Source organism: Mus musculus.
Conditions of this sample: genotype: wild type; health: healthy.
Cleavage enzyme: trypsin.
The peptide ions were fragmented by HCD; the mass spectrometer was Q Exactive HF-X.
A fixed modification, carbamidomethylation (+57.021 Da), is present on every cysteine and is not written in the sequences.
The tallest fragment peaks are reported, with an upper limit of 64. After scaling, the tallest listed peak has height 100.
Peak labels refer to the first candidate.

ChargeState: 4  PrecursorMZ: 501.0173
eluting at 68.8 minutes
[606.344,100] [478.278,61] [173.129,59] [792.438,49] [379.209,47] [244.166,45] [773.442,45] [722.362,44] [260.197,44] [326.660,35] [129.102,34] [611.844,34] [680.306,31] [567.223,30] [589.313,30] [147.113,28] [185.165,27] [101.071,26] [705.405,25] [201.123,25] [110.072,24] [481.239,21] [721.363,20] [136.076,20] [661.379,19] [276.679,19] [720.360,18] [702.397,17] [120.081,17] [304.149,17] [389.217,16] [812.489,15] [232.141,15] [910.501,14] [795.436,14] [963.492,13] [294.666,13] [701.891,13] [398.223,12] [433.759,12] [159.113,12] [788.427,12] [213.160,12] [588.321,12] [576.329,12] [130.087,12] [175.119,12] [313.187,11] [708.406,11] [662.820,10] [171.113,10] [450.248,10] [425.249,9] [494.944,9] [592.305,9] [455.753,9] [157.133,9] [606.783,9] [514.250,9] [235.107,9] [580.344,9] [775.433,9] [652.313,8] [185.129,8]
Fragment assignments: y1 (147.113) | y2 (260.197) | y7 (773.442) | y8 (910.501) | y8++ (455.753) | y10++ (576.329) | y11++ (611.844) | y12++ (661.379) | b4 (567.223) | b5 (680.306) | b8 (963.492) | y1-H2O (129.102) | y1-NH3 (130.087) | a5 (652.313) | internal ALQH (450.248) | internal PVTTD (514.250) | imm. Q (101.071) | imm. H (110.072) | imm. Y (136.076)
Assignment: CKDYIVALQHPVTTDIK
Est. probability: 0.99
Lower-ranked matches: none found
Formula: C89H145N23O27S | Mass error: -0.0 ppm | Intensity explained: 30% | Cleavages seen: 9 of 16 | Protein match: Bifunctional UDP-N-acetylglucosamine 2-epimerase/N-acetylmannosamine kinase (Gne, Q91WG8) | Location: 211-227 | Protein's organism: Mus musculus
Looks chimeric with: PSKGPLQSVQVFGR/3 at m/z 500.62, with y1 (175.119) | y2 (232.141) | b3 (313.187) | y3 (379.209) | y4 (478.278) | b6 (580.344) | y6 (705.405) | b7 (708.406) | y7 (792.438) | b8 (795.436)